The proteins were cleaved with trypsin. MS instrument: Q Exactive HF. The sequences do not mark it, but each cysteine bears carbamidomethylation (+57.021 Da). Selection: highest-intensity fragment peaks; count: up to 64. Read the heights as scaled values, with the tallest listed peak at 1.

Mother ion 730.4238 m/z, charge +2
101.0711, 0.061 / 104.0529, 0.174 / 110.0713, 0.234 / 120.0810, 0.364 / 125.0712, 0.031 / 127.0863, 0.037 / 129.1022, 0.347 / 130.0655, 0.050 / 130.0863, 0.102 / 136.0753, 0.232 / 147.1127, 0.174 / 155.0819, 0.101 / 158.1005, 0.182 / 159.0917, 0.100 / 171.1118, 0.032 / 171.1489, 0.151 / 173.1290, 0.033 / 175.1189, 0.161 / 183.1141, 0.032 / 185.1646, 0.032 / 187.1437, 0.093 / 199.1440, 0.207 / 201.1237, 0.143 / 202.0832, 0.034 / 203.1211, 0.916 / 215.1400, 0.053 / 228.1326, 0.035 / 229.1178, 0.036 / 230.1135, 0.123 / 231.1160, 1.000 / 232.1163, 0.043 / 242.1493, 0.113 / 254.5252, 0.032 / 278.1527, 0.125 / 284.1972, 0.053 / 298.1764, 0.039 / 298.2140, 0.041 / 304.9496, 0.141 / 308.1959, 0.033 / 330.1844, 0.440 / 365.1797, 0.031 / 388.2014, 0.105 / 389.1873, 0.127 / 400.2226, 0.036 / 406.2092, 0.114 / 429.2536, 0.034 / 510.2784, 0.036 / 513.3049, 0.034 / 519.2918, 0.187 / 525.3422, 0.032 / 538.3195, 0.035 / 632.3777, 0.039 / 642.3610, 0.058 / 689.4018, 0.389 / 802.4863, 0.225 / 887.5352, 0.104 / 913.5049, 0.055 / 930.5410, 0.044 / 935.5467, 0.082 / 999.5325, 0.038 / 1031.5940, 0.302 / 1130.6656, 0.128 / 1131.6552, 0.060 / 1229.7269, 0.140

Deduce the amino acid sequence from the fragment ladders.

Precursor record: m/z 730.4238 | charge 2+ | neutral mass 1458.833 Da.

The y-ion series, read from the C-terminus, with a start of 19.018 (water plus a proton):
y1 147.1127: +128.0949 = K
y2 278.1527: +131.0400 = M
y3 406.2092: +128.0565 = Q
y4 519.2918: +113.0826 = L/I
y5 632.3777: +113.0859 = L/I
y6 689.4018: +57.0241 = G
y7 802.4863: +113.0845 = L/I
y8 930.5410: +128.0547 = Q
y9 1031.5940: +101.0530 = T
y10 1130.6656: +99.0716 = V
y11 1229.7269: +99.0613 = V
Difference between MH+ and the last y ion: 230.11 = a gap, perhaps M + V

b series, reading in from the N-terminus, initial value a proton (1.007):
b2 231.1160: +230.1087 = a gap, perhaps E + T, or M + V
b3 330.1844: +99.0684 = V
b4 429.2536: +99.0692 = V

Combined: [230.1087]VVTQLGLLQMK. These steps give only the mass of each gap. Mass does not tell L from I, so L stands for either.

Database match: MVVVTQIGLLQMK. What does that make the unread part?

MV weighs 230.109, for the gap of 230.1087.
Calculated mass 1458.830 Da; observed 1458.833 Da.

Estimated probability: 99%
Labelled peaks:
147.1127  y1
278.1527  y2
406.2092  y3
519.2918  y4
632.3777  y5
689.4018  y6
802.4863  y7
930.5410  y8
1031.5940  y9
1130.6656  y10
1229.7269  y11
231.1160  b2
330.1844  b3
429.2536  b4
129.1022  y1-18
130.0863  y1-17
388.2014  y3-18
389.1873  y3-17
913.5049  y8-17
203.1211  a2
171.1118  internal IG
171.1489  internal VV-28
173.1290  internal VT-28
183.1141  internal VT-18
199.1440  internal VV
201.1237  internal VT
230.1135  internal TQ
242.1493  internal QI
284.1972  internal IGL
298.2140  internal VVV
101.0711  immonium Q
104.0529  immonium M